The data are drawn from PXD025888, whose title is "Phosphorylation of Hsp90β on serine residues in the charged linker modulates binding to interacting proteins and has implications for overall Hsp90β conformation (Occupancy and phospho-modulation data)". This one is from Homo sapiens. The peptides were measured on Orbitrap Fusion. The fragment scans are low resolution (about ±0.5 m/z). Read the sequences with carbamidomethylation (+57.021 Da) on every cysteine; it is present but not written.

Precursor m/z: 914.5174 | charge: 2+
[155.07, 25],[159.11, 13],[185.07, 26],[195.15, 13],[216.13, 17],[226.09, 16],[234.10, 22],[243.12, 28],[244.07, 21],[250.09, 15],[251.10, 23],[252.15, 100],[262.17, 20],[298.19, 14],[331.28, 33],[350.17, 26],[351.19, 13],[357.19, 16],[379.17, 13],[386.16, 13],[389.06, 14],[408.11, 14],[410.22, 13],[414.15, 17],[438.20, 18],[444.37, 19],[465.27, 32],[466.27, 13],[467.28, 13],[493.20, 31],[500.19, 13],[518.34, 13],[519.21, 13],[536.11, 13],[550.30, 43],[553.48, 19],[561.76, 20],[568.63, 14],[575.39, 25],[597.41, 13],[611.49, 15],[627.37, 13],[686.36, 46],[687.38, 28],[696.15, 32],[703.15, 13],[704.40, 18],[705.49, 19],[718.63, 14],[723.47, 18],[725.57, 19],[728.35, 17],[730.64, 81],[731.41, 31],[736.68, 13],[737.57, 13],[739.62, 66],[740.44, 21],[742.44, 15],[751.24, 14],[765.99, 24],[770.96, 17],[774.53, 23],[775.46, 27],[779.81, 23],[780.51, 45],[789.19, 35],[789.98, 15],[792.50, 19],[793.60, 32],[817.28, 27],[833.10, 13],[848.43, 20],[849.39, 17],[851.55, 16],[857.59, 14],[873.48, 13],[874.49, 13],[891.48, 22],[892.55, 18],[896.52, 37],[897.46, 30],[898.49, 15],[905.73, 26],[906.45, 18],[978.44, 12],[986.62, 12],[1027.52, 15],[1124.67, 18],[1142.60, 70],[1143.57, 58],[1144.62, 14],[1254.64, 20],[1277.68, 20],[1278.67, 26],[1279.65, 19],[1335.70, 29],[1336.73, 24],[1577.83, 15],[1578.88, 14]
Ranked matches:
  IELHGK(+8.01)PIEVEHSVPK(+8.01) (99%)
Calculated mass: 1827.0225 Da
Precursor error: -1.2 ppm
Matched intensity: 39%
Bond coverage: 11 of 15
Interpreted peaks: 155.07 (y1), 234.10 (y2-H2O), 243.12 (b2), 252.15 (y2), 351.19 (y3), 438.20 (y4), 465.27 (a4), 493.20 (b4), 550.30 (b5), 575.39 (y5), 686.36 (b6), 696.15 (b12++), 704.40 (y6), 739.62 (b13++), 789.19 (b14++), 793.60 (y14++), 896.52 (b8), 905.73 (prec-H2O++), 1027.52 (y9-H2O), 1124.67 (b10), 1142.60 (y10), 1143.57 (y10 isotope), 1278.67 (y11), 1279.65 (y11 isotope), 1335.70 (y12), 1336.73 (y12 isotope)